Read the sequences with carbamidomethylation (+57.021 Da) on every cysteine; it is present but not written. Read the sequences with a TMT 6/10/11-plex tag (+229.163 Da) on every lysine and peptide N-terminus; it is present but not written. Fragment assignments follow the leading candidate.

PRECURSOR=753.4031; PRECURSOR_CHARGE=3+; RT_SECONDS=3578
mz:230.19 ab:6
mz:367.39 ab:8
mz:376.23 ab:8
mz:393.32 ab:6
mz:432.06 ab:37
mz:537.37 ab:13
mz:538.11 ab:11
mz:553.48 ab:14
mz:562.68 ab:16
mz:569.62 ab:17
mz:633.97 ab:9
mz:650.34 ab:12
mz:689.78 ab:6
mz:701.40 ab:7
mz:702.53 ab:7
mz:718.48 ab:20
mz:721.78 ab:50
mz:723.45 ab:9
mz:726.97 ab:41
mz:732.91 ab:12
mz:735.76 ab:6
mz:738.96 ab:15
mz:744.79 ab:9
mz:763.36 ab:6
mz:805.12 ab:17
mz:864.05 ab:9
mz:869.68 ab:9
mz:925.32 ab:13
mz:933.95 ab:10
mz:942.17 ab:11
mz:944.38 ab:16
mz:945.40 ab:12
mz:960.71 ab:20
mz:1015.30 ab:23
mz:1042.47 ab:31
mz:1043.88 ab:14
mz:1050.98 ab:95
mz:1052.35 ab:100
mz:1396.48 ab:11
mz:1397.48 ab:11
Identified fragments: y1 (376.23), y2²⁺ (367.39), y3²⁺ (432.06), y5²⁺ (569.62), y6²⁺ (633.97), y9²⁺ (805.12), y9³⁺ (537.37), y10²⁺ (869.68), y11²⁺ (933.95), b1 (393.32), b3 (650.34), b9 (1396.48), b11²⁺ (942.17), y4-NH3 (960.71), b9-H2O²⁺ (689.78), b9+i (1397.48)
Putative peptide: YQELTQECDEKK
Confidence: confident, 99%
Modified residues: only the fixed ones; Chemical formula: C89[13C]12H163N20[15N]3O32S; Share of listed intensity explained: 27%; Backbone bonds with an ion: 8 of 11; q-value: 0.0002

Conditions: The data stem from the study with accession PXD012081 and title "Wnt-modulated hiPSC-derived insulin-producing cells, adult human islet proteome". Sample origin: Homo sapiens. Recorded for this sample: run type: fraction series; material: hiPSC-derived pancreatic endocrine cells and adult pancreatic islets (mixed in TMT pool); extract: basic pH reversed-phase peptide fraction. The protein sample was treated with trypsin for digestion. The measurements used Orbitrap Fusion as the mass spectrometer and CID for fragmentation. Fragments were measured at unit resolution, so match them within 0.5 m/z.